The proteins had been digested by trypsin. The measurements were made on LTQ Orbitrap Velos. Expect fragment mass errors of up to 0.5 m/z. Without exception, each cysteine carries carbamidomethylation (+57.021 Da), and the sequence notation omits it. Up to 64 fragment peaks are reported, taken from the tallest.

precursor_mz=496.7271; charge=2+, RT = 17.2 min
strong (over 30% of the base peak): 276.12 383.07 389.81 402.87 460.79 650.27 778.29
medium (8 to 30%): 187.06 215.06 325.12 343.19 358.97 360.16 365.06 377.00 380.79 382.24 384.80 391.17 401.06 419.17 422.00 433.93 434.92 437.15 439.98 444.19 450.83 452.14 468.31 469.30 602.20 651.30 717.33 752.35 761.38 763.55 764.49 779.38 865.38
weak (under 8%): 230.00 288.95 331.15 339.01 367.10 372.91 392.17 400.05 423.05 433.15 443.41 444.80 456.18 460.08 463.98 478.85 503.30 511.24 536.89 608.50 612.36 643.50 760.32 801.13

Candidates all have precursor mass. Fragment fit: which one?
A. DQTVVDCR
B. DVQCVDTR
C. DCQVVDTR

Candidate B: DVQCVDTR. The b and y ion matches total 2 for A, 10 for B and 6 for C.

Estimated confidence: confident
Ions assigned:
276.12: y2
391.17: y3
650.27: y5
778.29: y6
389.81: y6^2+
215.06: b2
343.19: b3
503.30: b4
602.20: b5
717.33: b6
760.32: y6-H2O
325.12: b3-H2O
187.06: a2
392.17: y3 isotope
651.30: y5 isotope
779.38: y6 isotope